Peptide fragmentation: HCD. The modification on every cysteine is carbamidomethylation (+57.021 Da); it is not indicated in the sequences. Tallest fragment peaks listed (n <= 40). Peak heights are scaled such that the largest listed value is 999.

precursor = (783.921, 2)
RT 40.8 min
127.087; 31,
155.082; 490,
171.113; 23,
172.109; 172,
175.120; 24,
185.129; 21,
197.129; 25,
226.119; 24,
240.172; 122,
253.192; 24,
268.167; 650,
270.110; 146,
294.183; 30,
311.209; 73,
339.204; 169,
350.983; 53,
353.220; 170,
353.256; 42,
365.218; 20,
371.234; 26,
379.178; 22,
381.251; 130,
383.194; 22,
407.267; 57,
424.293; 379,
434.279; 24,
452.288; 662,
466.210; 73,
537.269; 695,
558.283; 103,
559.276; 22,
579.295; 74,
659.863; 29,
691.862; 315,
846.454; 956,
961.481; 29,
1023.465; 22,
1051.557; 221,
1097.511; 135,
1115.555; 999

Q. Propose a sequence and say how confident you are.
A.
* LAPGLPGDPGIISGM(+15.99)R	99%

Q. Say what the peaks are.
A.
int(PG-CO)	127.09
int(PG)	155.08
int(GL)	171.11
y1	175.12
b2	185.13
int(APG)	226.12
int(PGL)	268.17
int(PGD)	270.11
a4	311.21
b4	339.20
int(PGLP)	365.22
y3	379.18
int(PGII)	381.25
int(LPGD)	383.19
a5	424.29
b5-H2O	434.28
b5	452.29
y4	466.21
int(PGLPGD)	537.27
y11++	558.28
y5	579.30
y14-CH4SO++	659.86
y14++	691.86
y8	846.45
y9	961.48
y11-CH4SO	1051.56
y11	1115.56

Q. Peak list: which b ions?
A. b2, b4 and b5.